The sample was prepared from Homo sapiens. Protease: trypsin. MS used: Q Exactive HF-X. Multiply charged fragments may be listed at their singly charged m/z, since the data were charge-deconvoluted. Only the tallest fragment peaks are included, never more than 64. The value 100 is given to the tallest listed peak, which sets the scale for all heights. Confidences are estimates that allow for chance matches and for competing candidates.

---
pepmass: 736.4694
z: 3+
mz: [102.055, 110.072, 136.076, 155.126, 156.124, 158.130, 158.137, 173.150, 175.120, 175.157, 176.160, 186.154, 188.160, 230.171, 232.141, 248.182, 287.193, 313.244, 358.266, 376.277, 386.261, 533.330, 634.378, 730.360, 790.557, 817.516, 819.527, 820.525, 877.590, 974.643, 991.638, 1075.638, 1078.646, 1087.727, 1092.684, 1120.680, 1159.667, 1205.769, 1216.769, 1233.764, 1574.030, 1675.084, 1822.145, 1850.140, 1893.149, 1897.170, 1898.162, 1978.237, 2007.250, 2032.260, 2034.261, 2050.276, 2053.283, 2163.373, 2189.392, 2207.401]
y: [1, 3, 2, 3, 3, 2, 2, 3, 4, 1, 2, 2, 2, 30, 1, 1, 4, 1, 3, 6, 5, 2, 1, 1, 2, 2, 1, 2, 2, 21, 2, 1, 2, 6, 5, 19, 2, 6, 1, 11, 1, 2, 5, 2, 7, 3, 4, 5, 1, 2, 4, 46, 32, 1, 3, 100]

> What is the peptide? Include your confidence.
[TMT6plex]-GVFTK[TMT6plex]ELPSGK[TMT6plex]K[TMT6plex], very strong

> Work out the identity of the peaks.
376.277 is y1, 790.557 is y3, 877.590 is y4, 974.643 is y5, 1087.727 is y6, 1216.769 is y7, 1574.030 is y8, 1675.084 is y9, 1822.145 is y10, 287.193 is b1, 386.261 is b2, 533.330 is b3, 634.378 is b4, 991.638 is b5, 1120.680 is b6, 1233.764 is b7, 358.266 is a2, 1092.684 is a6, 1205.769 is a7, 2207.401 is parent, 102.055 is imm(E), 230.171 is tag ion